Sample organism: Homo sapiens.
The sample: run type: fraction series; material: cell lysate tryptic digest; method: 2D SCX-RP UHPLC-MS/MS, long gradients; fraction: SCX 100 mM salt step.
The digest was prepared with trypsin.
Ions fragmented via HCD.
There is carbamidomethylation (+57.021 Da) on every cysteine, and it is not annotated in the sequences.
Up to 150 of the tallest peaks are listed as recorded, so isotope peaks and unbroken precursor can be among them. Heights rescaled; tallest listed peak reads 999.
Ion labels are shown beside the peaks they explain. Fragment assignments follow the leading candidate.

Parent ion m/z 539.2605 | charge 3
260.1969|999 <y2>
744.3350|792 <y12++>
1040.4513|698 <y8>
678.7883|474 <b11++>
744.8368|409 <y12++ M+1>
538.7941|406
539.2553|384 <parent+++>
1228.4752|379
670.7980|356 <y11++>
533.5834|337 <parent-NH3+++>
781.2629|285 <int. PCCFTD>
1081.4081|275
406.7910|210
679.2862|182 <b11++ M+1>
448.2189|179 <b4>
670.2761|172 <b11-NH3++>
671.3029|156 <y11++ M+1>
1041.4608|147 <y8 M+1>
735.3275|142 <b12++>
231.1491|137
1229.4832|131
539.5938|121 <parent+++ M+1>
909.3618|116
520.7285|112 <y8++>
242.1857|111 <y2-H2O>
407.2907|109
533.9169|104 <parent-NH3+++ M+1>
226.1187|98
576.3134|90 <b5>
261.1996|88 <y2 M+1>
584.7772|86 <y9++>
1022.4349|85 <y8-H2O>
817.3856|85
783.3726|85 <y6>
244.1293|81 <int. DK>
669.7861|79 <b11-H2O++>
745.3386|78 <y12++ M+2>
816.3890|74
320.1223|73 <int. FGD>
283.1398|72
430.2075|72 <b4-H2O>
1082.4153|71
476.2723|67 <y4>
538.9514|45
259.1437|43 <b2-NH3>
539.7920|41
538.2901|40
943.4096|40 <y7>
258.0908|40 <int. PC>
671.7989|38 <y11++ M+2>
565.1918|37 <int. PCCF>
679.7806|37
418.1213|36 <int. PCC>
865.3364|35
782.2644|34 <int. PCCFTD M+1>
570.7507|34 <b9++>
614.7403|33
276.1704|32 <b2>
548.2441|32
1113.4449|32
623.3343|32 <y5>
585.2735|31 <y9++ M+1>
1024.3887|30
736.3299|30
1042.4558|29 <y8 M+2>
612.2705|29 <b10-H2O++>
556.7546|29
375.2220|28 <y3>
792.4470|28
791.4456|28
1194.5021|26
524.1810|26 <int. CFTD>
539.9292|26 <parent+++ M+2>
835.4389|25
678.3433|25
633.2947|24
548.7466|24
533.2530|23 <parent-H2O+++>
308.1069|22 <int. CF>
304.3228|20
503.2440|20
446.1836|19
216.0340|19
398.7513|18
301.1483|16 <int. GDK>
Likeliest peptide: KFGDKPCCFTDLK
Certainty: 0.99
Mods: only the fixed ones
Elemental formula: C71H110N18O21S2
Theoretical neutral mass: 1614.7534 Da
Error: +3.9 ppm
Cleavages seen: 11 of 12
Species: Homo sapiens
Measured neutral mass: 1614.760 Da